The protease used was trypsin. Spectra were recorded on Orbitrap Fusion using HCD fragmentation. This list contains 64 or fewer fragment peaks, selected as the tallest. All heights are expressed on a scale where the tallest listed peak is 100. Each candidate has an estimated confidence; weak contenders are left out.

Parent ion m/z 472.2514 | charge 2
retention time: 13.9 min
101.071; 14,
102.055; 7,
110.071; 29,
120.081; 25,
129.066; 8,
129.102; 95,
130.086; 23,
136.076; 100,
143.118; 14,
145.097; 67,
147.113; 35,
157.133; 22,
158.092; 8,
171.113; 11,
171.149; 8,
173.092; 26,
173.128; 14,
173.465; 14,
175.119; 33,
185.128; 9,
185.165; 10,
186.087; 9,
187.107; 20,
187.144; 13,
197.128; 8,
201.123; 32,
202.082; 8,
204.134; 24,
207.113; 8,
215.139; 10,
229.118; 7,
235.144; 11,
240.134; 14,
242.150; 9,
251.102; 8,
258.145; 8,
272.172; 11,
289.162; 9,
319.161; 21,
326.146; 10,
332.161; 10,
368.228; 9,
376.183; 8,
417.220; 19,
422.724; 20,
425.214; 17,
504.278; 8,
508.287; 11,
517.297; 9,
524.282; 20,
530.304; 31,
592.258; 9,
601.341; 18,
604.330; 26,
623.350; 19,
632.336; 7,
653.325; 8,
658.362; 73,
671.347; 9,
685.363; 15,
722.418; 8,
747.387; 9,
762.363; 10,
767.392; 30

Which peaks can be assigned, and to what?
- y(1) +R, 175.119
- y(2) +N, 289.162
- y(3) +Q, 417.220
- y(4) +I, 530.304
- y(5) +A, 601.341
- y(6) +G, 658.362
- y(1)-NH3, 158.092
- a(3), 258.145
- imm Q, 101.071

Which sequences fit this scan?
GDLGAIQNR - 0.99

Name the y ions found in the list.
y1, y2, y3, y4, y5 and y6.

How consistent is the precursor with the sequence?
The calculated m/z equals 472.2514; accordingly, the error equals 0.0 ppm.

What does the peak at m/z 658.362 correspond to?
The signal at m/z 658.362 corresponds to y(6), namely the last 6 residues (GAIQNR), charge 1+.